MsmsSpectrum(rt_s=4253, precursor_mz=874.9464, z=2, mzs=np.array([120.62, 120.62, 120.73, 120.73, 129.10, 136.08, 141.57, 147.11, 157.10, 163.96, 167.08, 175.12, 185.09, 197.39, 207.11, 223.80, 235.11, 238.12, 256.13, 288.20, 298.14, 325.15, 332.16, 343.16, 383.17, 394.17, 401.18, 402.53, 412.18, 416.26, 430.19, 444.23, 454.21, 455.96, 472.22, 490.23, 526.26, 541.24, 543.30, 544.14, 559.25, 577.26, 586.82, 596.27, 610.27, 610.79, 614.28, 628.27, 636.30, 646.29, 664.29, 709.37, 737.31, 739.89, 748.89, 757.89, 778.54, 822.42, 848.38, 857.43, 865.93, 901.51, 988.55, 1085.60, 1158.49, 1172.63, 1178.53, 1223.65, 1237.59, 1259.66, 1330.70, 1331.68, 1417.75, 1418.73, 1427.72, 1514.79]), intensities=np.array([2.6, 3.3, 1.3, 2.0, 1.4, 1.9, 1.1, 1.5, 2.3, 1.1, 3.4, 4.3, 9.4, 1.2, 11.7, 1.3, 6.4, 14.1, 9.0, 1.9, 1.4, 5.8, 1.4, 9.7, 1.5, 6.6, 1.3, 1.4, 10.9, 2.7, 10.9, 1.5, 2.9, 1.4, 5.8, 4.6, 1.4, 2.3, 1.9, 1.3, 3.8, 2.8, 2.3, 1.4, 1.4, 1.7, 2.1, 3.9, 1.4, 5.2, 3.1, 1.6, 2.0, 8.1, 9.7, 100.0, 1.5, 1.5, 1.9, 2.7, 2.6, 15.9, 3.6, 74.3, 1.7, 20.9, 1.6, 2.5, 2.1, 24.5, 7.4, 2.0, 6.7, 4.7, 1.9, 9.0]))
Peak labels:
m/z 175.12: y_1
m/z 288.20: y_2
m/z 416.26: y_3
m/z 901.51: y_8
m/z 988.55: y_9
m/z 1085.60: y_10
m/z 543.30: y_10^2
m/z 1172.63: y_11
m/z 586.82: y_11^2
m/z 1259.66: y_12
m/z 1330.70: y_13
m/z 1417.75: y_14
m/z 709.37: y_14^2
m/z 1514.79: y_15
m/z 757.89: y_15^2
m/z 235.11: b_2
m/z 332.16: b_3
m/z 490.23: b_5
m/z 577.26: b_6
m/z 664.29: b_7
m/z 848.38: b_9
m/z 748.89: y_15-H2O^2
m/z 822.42: y_16-H2O^2
m/z 401.18: b_4-H2O
m/z 472.22: b_5-H2O
m/z 559.25: b_6-H2O
m/z 646.29: b_7-H2O
m/z 207.11: a_2
m/z 636.30: a_7
m/z 865.93: p-H2O^2
m/z 157.10: PS-CO internal
m/z 167.08: PS-H2O internal
m/z 185.09: PS internal
m/z 238.12: PSA-H2O internal
m/z 256.13: PSA internal
m/z 343.16: PSAS internal
m/z 430.19: PSASS internal
Possible identities:
#1 SFPSASSPSPSTSIQLR (99%)
Calculated monoisotopic mass: 1747.8741 Da | Share of listed intensity explained: 80% | Protein match: Lam-3 (WBGene00109058, A0A2A6BM23) | Protein positions: 1931-1947 | Order not fixed by the main ion series: S1-F2, P10-I14

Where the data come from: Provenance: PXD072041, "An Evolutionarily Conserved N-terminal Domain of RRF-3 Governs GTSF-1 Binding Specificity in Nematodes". The study's record names Caenorhabditis briggsae and Pristionchus pacificus. The study tests whether the nematode GTSF-1 binds the RNA-dependent RNA polymerase RRF-3, rather than PIWI, across nematode species, and maps the binding domain. Immunoprecipitation with mass spectrometry of GTSF-1 from gravid adult lysates of C. briggsae and P. pacificus was compared with rabbit IgG control pull-downs or gtsf-1 deletion animals, with 4 biological replicates. Digestion: trypsin. Data were collected with HCD fragmentation on Q Exactive Plus.